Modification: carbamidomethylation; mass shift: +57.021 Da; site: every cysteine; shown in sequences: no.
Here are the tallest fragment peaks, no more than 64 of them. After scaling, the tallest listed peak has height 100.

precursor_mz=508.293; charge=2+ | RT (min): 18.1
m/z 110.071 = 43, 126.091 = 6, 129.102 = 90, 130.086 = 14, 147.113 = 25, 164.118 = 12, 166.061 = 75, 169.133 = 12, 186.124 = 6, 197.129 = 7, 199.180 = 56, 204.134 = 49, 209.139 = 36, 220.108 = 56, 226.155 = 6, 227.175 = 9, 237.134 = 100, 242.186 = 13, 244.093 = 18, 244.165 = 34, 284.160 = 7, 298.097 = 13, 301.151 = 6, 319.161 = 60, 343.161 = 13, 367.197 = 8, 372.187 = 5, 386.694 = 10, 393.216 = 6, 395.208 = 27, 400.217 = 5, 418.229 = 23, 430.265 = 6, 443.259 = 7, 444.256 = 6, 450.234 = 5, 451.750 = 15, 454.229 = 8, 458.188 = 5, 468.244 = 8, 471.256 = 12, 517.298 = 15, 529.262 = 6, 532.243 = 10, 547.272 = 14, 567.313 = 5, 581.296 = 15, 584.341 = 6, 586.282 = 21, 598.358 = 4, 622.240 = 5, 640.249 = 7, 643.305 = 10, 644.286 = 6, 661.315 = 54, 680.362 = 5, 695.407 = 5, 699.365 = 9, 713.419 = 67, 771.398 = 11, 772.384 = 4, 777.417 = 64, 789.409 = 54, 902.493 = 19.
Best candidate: ILKNEVN[+0.9840]GK, probability 99%
Chemical formula: C44H78N12O15
Precursor neutral mass: 1014.571 Da
What each peak is: 147.113 (y1 +K), 204.134 (y2 +G), 319.161 (y3 +N[+0.9840]), 418.229 (y4 +V), 547.272 (y5 +E), 661.315 (y6 +N), 789.409 (y7 +K), 395.208 (y7 2+), 902.493 (y8 +L), 451.750 (y8 2+), 227.175 (b2 +IL), 598.358 (b5 +KNE), 129.102 (y1-H2O), 130.086 (y1-NH3), 186.124 (y2-H2O), 301.151 (y3-H2O), 400.217 (y4-H2O), 529.262 (y5-H2O), 643.305 (y6-H2O), 644.286 (y6-NH3), 771.398 (y7-H2O), 772.384 (y7-NH3), 386.694 (y7-NH3 2+), 226.155 (b4-H2O 2+), 199.180 (a2), 343.161 (NEV internal), 372.187 (KNE internal), 458.188 (NEVN[+0.9840] internal), 471.256 (KNEV internal)
Another precursor seems to contribute: VHPVSTM[+15.9949]VK [z=2] - 237.134 (b2), 393.216 (y3), 581.296 (y5), 680.362 (y6), 777.417 (y7)

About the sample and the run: In terms of species, the sample is from Homo sapiens. Sample details: clinical group: histologically normal; time: adult; material: testis; extract: basic reversed-phase peptide fractionation; method: basic reversed-phase fractionation, LTQ Orbitrap Elite; fraction: 01. Cleavage enzyme: trypsin. The experiment used HCD for fragmentation.